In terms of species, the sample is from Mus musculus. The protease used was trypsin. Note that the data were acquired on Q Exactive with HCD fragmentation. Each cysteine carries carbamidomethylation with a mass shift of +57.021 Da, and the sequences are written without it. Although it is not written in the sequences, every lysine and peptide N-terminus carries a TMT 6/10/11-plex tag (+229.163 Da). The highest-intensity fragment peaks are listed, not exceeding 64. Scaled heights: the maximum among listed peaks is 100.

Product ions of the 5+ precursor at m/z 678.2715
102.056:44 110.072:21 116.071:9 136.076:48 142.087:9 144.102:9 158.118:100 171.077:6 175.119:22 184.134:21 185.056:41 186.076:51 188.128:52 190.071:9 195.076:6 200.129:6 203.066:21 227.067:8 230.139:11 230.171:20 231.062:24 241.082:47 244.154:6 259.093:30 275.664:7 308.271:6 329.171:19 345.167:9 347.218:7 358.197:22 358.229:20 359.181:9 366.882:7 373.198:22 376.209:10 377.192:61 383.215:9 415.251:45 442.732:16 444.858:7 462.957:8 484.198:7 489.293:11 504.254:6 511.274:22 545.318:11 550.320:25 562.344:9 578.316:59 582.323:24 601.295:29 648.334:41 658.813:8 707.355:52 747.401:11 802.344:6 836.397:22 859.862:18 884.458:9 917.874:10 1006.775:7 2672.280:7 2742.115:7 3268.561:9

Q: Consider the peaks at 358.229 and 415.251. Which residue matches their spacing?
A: Gap: 57.022 | Match: glycine (G) | Residue mass: 57.021

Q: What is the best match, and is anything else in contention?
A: QGYEEEEDDDDDDGDDDSTEHVHQAHR - 99%

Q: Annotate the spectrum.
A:
ion	m/z
E immonium	102.056
H immonium	110.072
Y immonium	136.076
y1	175.119
intact tag	230.171
b1	358.229
y3	383.215
b2	415.251
y7(2+)	442.732
y4	511.274
a3	550.320
b3	578.316
y10(2+)	601.295
y5	648.334
y11(2+)	658.813
b4	707.355
y6	747.401
y14(2+)	802.344
b5	836.397
y15(2+)	859.862
y7	884.458

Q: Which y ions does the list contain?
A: y1, y3, y4, y5, y6, y7, y10, y11, y14 and y15.

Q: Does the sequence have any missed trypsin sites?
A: Zero missed sites.

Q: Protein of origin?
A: Histidine-rich calcium-binding protein (Hrc, Q9WVE4), residues 337 to 363.

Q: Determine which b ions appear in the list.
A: b1, b2, b3, b4 and b5.